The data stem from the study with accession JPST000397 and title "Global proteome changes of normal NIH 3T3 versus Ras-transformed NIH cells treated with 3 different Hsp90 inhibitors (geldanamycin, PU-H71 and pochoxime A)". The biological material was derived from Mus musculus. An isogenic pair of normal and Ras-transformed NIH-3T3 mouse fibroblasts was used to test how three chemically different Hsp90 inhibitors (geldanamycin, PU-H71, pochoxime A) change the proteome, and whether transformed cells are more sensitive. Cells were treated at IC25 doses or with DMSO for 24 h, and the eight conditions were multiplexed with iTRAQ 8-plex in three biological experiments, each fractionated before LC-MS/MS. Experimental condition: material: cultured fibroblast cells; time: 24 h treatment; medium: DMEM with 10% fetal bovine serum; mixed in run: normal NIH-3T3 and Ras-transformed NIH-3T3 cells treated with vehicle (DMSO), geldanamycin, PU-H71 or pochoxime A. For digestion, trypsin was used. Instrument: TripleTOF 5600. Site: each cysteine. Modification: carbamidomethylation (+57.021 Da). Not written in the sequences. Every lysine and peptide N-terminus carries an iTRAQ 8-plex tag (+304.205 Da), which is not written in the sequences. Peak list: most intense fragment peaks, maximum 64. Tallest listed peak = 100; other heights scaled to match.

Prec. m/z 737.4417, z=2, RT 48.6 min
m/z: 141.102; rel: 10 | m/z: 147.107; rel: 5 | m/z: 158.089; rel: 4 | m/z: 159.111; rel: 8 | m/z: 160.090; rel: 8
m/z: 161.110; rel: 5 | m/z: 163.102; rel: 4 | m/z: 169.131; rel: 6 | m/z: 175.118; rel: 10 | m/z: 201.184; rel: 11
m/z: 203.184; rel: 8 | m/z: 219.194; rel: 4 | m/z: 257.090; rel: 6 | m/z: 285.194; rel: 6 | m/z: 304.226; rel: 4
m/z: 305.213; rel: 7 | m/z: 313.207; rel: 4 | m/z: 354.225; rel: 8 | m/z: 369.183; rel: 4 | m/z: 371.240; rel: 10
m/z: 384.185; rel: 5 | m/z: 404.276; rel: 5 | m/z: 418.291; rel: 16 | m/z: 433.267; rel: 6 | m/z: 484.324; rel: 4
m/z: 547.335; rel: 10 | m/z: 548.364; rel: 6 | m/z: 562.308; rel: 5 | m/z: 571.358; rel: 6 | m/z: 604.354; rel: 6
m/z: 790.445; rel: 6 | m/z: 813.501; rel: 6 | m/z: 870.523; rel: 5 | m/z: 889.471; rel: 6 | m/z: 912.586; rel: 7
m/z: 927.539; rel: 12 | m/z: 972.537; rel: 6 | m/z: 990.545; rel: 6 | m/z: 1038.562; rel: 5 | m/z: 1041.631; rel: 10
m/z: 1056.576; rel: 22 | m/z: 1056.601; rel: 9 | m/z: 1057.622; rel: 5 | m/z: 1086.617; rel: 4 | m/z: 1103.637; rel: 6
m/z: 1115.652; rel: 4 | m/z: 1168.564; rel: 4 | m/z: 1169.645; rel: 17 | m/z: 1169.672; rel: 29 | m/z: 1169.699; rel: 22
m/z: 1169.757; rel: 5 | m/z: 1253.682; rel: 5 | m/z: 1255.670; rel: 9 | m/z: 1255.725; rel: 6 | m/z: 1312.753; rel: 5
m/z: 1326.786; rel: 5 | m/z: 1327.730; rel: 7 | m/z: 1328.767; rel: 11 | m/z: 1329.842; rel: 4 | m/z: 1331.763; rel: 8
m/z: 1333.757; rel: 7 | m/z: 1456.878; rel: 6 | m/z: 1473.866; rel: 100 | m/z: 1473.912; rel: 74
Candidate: LEGWLSLPVR - 99%
PTMs: only the fixed ones | Formula: C62[13C]7H112N17[15N]O17 | Calculated monoisotopic mass: 1472.8658 Da | Mass error: +2.1 ppm | Share of listed intensity explained: 37% | Cleavages seen: 8 of 9 | Protein: Rho-associated protein kinase 2 (Rock2, P70336) | Position in protein: 1153-1162 | Residues whose order the peaks leave open: P8-V9
Ion assignments: {"175.118": "y1", "305.213": "cleaved tag", "371.240": "y3", "418.291": "b1", "484.324": "y4", "547.335": "b2", "571.358": "y5", "604.354": "b3", "790.445": "b4", "870.523": "y7", "927.539": "y8", "972.537": "b6-H2O", "990.545": "b6", "1038.562": "y9-H2O", "1056.576": "y9", "1103.637": "b7", "1473.866": "prec"}